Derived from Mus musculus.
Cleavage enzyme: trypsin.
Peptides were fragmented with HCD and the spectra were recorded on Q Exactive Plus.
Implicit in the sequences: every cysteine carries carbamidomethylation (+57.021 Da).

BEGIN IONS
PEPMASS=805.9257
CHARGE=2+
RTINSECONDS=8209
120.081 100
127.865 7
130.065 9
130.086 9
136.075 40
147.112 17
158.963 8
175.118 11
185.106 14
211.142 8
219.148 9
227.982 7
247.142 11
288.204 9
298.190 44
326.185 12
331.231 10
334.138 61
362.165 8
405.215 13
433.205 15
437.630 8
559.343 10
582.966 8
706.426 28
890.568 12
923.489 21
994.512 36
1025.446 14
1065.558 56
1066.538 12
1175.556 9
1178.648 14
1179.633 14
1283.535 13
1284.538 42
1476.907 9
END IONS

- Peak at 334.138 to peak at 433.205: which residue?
  The spacing comes out at 99.067. That corresponds to valine (V), residue mass 99.068.

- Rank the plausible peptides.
  ADFVLAANSYDLAIK, secure

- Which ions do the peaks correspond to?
  y1 147.112, y3 331.231, y5 559.343, y8 923.489, y9 994.512, y10 1065.558, y11 1178.648, b3 334.138, b4 433.205, y1-NH3 130.086, int(FV-CO) 219.148, int(FV) 247.142, imm. F 120.081, imm. Y 136.075

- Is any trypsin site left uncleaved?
  No missed sites.

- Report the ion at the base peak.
  Peak m/z 120.081 -> imm. F: the immonium ion of phenylalanine.

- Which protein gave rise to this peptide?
  Peptidyl-prolyl cis-trans isomerase FKBP8 (Fkbp8, O35465), residues 225 to 239.